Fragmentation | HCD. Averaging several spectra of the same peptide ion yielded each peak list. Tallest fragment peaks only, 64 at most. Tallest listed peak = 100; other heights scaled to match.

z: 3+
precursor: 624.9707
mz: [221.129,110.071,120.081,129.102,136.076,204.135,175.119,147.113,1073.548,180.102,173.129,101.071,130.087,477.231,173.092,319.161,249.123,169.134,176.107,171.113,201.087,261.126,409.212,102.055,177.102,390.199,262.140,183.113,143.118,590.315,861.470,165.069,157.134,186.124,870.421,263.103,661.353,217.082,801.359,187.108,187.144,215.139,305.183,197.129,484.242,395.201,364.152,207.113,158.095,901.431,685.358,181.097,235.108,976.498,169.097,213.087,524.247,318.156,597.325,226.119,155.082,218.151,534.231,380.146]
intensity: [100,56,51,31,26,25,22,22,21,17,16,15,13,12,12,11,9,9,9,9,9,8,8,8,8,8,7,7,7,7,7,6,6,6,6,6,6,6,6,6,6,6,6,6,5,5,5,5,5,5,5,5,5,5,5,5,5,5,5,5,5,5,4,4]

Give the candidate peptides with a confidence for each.
TFDTPTHPN[Deamidated]SLALSADGK
Probability correct: 99%

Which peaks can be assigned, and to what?
110.071 -> Imm-H, 120.081 -> Imm-F, 129.102 -> y1-H2O, 130.087 -> y1-NH3, 147.113 -> y1, 186.124 -> y2-H2O, 187.108 -> y2-NH3, 204.135 -> y2, 213.087 -> int. PN[Deamidated], 217.082 -> int. DT, 221.129 -> a2, 235.108 -> int. FD-CO, 249.123 -> b2, 263.103 -> int. FD, 319.161 -> y3, 364.152 -> b3, 390.199 -> y4, 477.231 -> y5, 484.242 -> int. PN[Deamidated]SLA, 590.315 -> y6, 597.325 -> int. PN[Deamidated]SLAL, 661.353 -> y7, 861.470 -> y9, 976.498 -> y10, 1073.548 -> y11

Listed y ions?
y1, y2, y3, y4, y5, y6, y7, y9, y10 and y11.

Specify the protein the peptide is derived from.
Uncharacterized protein YncE (yncE, P76116), residues 309 to 326.

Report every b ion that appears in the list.
b2 and b3.